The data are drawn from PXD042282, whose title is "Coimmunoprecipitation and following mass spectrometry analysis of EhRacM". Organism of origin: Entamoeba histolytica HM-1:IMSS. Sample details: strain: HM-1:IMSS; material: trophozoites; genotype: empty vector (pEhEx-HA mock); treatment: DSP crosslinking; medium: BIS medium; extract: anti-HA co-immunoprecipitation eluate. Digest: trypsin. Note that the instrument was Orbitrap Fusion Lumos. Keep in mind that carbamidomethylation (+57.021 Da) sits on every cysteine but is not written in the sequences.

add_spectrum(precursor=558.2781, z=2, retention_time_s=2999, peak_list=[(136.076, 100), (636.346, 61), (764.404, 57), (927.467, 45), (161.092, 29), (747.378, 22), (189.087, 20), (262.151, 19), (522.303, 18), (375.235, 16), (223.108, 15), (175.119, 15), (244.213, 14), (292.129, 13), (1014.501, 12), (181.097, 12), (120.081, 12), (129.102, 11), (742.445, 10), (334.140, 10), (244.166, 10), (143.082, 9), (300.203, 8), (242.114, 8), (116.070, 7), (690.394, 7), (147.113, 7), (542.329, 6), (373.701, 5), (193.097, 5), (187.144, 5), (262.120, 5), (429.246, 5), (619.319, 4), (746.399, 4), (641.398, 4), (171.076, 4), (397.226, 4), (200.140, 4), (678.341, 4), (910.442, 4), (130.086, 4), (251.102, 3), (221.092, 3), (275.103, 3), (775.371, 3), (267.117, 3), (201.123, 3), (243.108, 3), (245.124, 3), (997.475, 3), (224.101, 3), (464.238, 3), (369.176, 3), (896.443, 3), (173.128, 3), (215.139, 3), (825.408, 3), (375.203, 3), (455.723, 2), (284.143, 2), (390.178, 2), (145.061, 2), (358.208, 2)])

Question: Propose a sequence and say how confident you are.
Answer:
1. TSYQNFISR [confident, 99%]

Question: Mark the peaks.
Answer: immonium F 120.08, immonium Y 136.08, a_2 161.09, b_2-H2O 171.08, int(IS-CO) 173.13, y_1 175.12, b_2 189.09, int(IS) 201.12, int(SY-CO) 223.11, int(QN) 243.11, y_2-NH3 245.12, int(SY) 251.10, int(NF) 262.12, y_2 262.15, int(YQ) 292.13, b_3-H2O 334.14, y_3-NH3 358.21, y_6-H2O 2+ 373.70, int(NFI) 375.20, y_3 375.24, int(QNF) 390.18, y_7-NH3 2+ 455.72, y_7 2+ 464.24, y_4 522.30, y_5-NH3 619.32, y_5 636.35, y_6-H2O 746.40, y_6-NH3 747.38, y_6 764.40, y_7-NH3 910.44, y_7 927.47, y_8-NH3 997.48, y_8 1014.50

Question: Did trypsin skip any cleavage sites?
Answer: Missed sites: 0.

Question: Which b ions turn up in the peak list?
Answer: b2.

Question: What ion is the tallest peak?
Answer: The peak at m/z 136.076 belongs to immonium Y, i.e. the immonium ion of tyrosine.

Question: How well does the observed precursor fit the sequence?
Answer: Theoretical m/z = 558.2776, thus error = +0.8 ppm.